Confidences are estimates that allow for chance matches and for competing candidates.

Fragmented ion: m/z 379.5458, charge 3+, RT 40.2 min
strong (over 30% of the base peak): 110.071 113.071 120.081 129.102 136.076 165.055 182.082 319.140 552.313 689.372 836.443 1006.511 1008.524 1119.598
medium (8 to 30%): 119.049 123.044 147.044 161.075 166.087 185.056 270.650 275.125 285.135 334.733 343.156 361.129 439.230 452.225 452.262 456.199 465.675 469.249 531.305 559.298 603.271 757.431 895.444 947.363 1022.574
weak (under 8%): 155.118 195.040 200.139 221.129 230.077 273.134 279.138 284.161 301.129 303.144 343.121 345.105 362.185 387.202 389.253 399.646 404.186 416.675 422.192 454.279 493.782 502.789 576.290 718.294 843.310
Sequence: KATFHYRTL (confidence 99%)
Formula: C53H81N15O13; Matched intensity: 43%; Bond coverage: 6 of 8; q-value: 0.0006; Organism: Homo sapiens; Neutral mass: 1135.616 Da; Stretches of unproven order: R7-L9
Explained peaks: 389.253 = y3, 552.313 = y4, 689.372 = y5, 836.443 = y6, 469.249 = y7^2, 1008.524 = y8, 200.139 = b2, 284.161 = b3-17, 273.134 = HY-28 internal, 285.135 = FH internal, 301.129 = HY internal, 110.071 = imm. H, 120.081 = imm. F, 136.076 = imm. Y
Likely interfering peptide: GMDNDFHHY, charge 3, m/z 379.15; its peaks: 182.082 = y1, 319.140 = y2, 456.199 = y3, 603.271 = y4, 718.294 = y5, 947.363 = y7

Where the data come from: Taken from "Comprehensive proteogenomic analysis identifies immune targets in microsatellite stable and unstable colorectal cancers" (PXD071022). In terms of species, the sample is from Homo sapiens. Recorded for this sample: material: primary tumor tissue (colon); clinical group: colorectal adenocarcinoma; extract: HLA class I peptides (W6/32 immunoprecipitation). Data were acquired on peptides that had not been treated with a protease. Mass spectrometer used: Orbitrap Ascend.